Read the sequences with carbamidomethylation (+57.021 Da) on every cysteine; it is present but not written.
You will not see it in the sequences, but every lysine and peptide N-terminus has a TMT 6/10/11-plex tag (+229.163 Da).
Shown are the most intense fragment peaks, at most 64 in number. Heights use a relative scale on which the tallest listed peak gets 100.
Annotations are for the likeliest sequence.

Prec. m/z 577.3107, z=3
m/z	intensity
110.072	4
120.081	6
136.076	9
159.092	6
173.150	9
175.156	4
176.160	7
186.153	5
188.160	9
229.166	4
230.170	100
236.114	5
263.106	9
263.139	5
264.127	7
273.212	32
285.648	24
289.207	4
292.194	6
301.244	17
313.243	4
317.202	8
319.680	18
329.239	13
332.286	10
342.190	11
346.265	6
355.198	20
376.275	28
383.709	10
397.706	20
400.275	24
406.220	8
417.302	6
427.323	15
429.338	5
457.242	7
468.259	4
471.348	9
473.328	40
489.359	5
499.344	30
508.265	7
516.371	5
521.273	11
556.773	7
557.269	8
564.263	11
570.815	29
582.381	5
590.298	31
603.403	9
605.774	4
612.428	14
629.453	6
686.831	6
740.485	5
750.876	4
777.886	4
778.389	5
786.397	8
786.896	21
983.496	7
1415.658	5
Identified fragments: y1 (376.275), y2 (489.359), y3 (603.403), y7++ (570.815), b1 (317.202), b4 (590.298), y2-H2O (471.348), a1 (289.207), Imm-W (159.092), cleaved tag (230.170)
Proposed sequence: SASDLTWDNLK with a sodium ion in place of a proton (+21.982 Da) (unlocalised)
Match probability: 90%
From protein: Serotransferrin (TF, P02787); Residues: 454-464; Organism: Homo sapiens

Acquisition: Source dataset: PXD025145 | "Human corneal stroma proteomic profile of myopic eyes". Species sampled: Homo sapiens. Experimental condition: run type: fraction series; material: corneal stroma tissue (surgical lenticule); clinical group: myopia; tmt channels: low myopia (3 pools) and high myopia (3 pools); fraction: fraction 8. The peptides come from proteins digested with trypsin. Mass spectrometer: Q Exactive. Fragmentation method: HCD.